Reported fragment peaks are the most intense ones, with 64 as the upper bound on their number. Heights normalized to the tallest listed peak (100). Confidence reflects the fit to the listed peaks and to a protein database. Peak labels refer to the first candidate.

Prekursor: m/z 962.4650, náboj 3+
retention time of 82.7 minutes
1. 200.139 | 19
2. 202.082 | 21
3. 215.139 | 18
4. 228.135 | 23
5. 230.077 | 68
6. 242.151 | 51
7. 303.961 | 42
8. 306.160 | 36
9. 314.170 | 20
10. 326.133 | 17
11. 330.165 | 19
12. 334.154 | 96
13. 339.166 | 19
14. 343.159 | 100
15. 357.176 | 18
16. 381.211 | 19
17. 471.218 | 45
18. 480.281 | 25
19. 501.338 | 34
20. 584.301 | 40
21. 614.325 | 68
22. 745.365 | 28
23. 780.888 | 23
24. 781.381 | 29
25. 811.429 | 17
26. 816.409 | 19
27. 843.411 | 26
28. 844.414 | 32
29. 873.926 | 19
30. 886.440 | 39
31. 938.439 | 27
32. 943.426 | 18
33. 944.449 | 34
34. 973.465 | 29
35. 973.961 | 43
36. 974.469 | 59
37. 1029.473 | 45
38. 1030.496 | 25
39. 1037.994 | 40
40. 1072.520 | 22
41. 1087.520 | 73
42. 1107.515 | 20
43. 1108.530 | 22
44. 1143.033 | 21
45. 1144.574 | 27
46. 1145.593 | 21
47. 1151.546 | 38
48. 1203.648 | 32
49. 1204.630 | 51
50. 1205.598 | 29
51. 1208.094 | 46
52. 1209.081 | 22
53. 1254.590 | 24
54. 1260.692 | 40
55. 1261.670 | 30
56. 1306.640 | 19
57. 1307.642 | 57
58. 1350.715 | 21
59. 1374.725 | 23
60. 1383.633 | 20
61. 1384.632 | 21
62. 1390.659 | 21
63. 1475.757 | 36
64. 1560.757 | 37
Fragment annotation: [(501.338, "y(4)"), (1390.659, "y(12)"), (1560.757, "y(14)"), (780.888, "y(14)^2"), (873.926, "y(16)^2"), (938.439, "y(17)^2"), (973.961, "y(18)^2"), (1037.994, "y(19)^2"), (1087.520, "y(20)^2"), (1151.546, "y(21)^2"), (1208.094, "y(22)^2"), (230.077, "b(2)"), (343.159, "b(3)"), (471.218, "b(4)"), (584.301, "b(5)"), (811.429, "b(7)"), (1029.473, "y(19)-NH3^2"), (1143.033, "y(21)-NH3^2"), (326.133, "b(3)-NH3"), (202.082, "a(2)"), (242.151, "internal-GLA"), (357.176, "internal-DLQ"), (974.469, "y(18)^2 M+1")]
Ranking:
#1 NDLQLQVQAEADGLADAEERCDQLIK (prob. 90%)
Modifications: none; Chemical formula: C119H197N35O46S; Calculated mass: 2884.3873 Da; Mass error: -4.9 ppm; Explained intensity: 43%; Bonds covered: 12 of 25; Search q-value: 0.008; Source protein: Myosin-4 (Myh4, Q5SX39); Location: 889-914; Protein's organism: Mus musculus

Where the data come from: Origin (species): Mus musculus. Digest: trypsin. Fragmentation by HCD; spectra measured on Q Exactive HF.